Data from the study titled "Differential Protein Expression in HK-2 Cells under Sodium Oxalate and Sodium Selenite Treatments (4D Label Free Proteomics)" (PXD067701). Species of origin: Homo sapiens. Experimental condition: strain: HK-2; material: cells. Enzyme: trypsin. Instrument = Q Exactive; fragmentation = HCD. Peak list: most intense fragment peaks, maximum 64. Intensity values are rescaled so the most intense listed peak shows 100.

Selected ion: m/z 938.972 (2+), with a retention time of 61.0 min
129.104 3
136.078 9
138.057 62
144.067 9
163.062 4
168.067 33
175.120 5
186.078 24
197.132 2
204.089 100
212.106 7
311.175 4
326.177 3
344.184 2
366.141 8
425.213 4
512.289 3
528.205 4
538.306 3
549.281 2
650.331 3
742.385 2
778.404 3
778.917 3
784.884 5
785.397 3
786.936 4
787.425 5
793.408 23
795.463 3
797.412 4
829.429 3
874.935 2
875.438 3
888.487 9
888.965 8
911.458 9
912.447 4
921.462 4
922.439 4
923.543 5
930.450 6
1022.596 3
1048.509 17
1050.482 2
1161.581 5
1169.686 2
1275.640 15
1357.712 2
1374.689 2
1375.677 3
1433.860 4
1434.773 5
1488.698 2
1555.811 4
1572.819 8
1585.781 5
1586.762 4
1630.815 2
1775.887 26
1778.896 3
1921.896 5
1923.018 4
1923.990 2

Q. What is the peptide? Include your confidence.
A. AGYPNVNIHNFTTSWR
Estimated confidence: 99%
Not ruled out: none

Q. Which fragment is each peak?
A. 136.078 immonium Y, 175.120 y(1)+, 549.281 y(4)+, 650.331 y(5)+, 784.884 y(13)-NH3++, 793.408 y(13)++, 797.412 y(6)+, 829.429 b(8)+, 874.935 y(14)++, 875.438 y(14)++ M+1, 911.458 y(7)+, 930.450 precursor-NH3++, 1048.509 y(8)+, 1161.581 y(9)+, 1275.640 y(10)+, 1374.689 y(11)+, 1585.781 y(13)+

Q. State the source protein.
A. Spectrin beta chain, non-erythrocytic 1 (SPTBN1, Q01082), residues 188 to 203.

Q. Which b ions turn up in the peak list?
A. b8.

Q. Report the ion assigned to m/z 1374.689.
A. m/z 1374.689 is labelled y(11)+, which refers to the last 11 residues (VNIHNFTTSWR), charge 1+.